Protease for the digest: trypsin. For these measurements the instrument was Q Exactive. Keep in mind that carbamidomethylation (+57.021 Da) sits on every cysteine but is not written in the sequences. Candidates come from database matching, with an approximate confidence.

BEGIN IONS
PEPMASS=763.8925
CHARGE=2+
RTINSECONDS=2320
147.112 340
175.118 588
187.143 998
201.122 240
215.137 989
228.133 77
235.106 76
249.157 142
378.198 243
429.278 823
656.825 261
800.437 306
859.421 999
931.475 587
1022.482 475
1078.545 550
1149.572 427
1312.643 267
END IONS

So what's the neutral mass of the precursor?
1525.770 Da, found by subtracting 1.00728 from the m/z and multiplying the difference by 2.

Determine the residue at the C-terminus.
That is lysine (K).

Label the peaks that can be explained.
y1+ at 147.112 | a2+ at 187.143 | b2+ at 215.137 | internal YA at 235.106 | b3+ at 378.198 | y4+ at 429.278 | y11++ at 656.825 | y7+ at 800.437 | y8+ at 931.475 | y9+ at 1078.545 | y10+ at 1149.572 | y11+ at 1312.643

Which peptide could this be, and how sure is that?
TLYAFMYAHPGKK, 99%